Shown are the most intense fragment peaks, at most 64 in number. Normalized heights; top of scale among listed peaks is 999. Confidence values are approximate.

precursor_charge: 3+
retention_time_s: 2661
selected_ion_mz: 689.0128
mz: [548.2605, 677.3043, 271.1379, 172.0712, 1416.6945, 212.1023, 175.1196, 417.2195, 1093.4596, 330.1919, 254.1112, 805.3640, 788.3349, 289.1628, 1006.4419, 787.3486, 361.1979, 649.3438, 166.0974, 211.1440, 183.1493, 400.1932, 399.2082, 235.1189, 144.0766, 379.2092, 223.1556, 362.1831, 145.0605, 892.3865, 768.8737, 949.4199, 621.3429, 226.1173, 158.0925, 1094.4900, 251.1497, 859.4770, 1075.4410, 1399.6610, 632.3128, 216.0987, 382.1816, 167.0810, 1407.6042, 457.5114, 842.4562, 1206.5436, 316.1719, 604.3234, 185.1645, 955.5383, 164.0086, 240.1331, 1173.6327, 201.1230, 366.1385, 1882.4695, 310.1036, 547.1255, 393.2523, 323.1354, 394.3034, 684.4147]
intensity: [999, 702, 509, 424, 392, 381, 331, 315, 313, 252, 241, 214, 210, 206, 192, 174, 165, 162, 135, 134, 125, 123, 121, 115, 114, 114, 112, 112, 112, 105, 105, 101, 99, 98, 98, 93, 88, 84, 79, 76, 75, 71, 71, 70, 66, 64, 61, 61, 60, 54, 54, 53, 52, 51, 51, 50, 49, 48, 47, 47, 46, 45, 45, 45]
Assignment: NGVQLHPLLSGGSQEMQNR
Confidence: almost certain
Elemental formula: C85H141N29O29S; Calculated mass: 2064.0171 Da; Error: -0.2 ppm; Explained intensity: 79%; Bonds covered: 14 of 18; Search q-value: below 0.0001; Source protein: Beta-eliminating lyase family protein (BG04_1795, A0A0B6ANV7); Precursor neutral mass: 2064.017 Da; Order not fixed by the main ion series: N1-G2, Q4-H6, P7-L8
Peak labels: {"a2": 144.0766, "internal SG": 145.0605, "y1-NH3": 158.0925, "b2": 172.0712, "y1": 175.1196, "internal PL-CO": 183.1493, "internal LS": 201.1230, "internal PL": 211.1440, "internal SQ": 216.0987, "internal LH-CO": 223.1556, "internal HP": 235.1189, "internal LH": 251.1497, "b3-NH3": 254.1112, "b3": 271.1379, "y2": 289.1628, "b6-H2O^2": 316.1719, "internal QLH": 379.2092, "y3-H2O": 399.2082, "y3-NH3": 400.1932, "y3": 417.2195, "y4": 548.2605, "a6": 621.3429, "b6-NH3": 632.3128, "b6": 649.3438, "y5": 677.3043, "y14-NH3^2": 768.8737, "y6-H2O": 787.3486, "y6-NH3": 788.3349, "y6": 805.3640, "b8-NH3": 842.4562, "b8": 859.4770, "y7": 892.3865, "y8": 949.4199, "b9-NH3": 955.5383, "y9": 1006.4419, "y10-H2O": 1075.4410, "y10": 1093.4596, "b12": 1173.6327, "y11": 1206.5436, "y13-NH3": 1399.6610, "y13": 1416.6945}

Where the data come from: The origin of the sample is Priestia megaterium NBRC 15308 = ATCC 14581. Experimental condition: strain: NBRC 15308 (ATCC 14581). Digestion of the proteins employed trypsin. What were the spectra measured on? Q Exactive.